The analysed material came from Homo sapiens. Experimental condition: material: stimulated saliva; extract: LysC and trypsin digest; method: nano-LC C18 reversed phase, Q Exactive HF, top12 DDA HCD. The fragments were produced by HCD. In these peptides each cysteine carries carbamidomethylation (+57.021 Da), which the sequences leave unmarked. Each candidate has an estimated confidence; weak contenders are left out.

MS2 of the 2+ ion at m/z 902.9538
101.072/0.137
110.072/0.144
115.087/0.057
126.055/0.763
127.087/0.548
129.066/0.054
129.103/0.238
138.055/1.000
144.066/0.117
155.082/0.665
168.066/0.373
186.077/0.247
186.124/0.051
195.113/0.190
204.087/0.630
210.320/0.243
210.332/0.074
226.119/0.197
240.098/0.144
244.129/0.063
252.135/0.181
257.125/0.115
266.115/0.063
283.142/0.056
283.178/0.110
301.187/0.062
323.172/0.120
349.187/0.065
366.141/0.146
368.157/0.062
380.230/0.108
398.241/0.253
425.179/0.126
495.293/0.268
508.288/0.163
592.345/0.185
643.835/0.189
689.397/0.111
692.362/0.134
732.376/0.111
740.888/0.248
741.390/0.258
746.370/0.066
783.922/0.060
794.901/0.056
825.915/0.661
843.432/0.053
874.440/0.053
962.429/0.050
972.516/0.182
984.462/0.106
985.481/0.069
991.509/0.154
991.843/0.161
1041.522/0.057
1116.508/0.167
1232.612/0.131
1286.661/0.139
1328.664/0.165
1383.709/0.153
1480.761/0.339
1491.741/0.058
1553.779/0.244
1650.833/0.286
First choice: GPPPQGGNQPQ[Deamidated]GPPPPPGK 95%
Molecular formula: C80H121N23O25; Explained intensity: 39%; Bonds covered: 11 of 18; Order not fixed by the main ion series: G6-Q9, P10-G12, P17-K19
Peak identities: [(301.19, "y3"), (398.24, "y4"), (495.29, "y5"), (592.35, "y6"), (689.40, "y7"), (972.52, "y10"), (1328.66, "y14"), (1553.78, "y16"), (1650.83, "y17"), (825.92, "y17++"), (874.44, "y18++"), (155.08, "b2"), (252.14, "b3"), (349.19, "b4"), (1116.51, "b12"), (129.10, "y1-H2O"), (186.12, "y2-H2O"), (283.18, "y3-H2O"), (380.23, "y4-H2O"), (127.09, "a2"), (283.14, "int PQG"), (323.17, "int PPQ"), (101.07, "Imm-Q")]